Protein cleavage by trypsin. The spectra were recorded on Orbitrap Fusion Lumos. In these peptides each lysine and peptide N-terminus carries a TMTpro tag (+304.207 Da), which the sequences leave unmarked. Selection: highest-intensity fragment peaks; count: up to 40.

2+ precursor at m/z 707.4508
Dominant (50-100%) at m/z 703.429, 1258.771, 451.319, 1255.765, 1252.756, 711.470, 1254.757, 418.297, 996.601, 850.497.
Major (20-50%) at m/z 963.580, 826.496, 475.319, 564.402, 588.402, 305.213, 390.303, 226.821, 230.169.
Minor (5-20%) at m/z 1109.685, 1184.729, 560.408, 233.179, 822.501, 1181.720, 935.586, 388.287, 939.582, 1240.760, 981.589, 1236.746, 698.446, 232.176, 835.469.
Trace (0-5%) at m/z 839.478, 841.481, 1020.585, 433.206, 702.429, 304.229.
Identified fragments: y1 (451.319), y2 (564.402), y3 (711.470), y4 (826.496), y5 (939.582), y6 (996.601), b1 (418.297), b2 (475.319), b3 (588.402), b4 (703.429), b5 (850.497), b6 (963.580), a1 (390.303), a3 (560.408), a5 (822.501), a6 (935.586), parent-H2O^2 (698.446), int GIDF (433.206), intact tag (305.213)
Hits:
  LGIDFLK: 60%
  LGLDFLK: 20%
  LGLDFIK: 20%
The sequence fits with Ile and with Leu.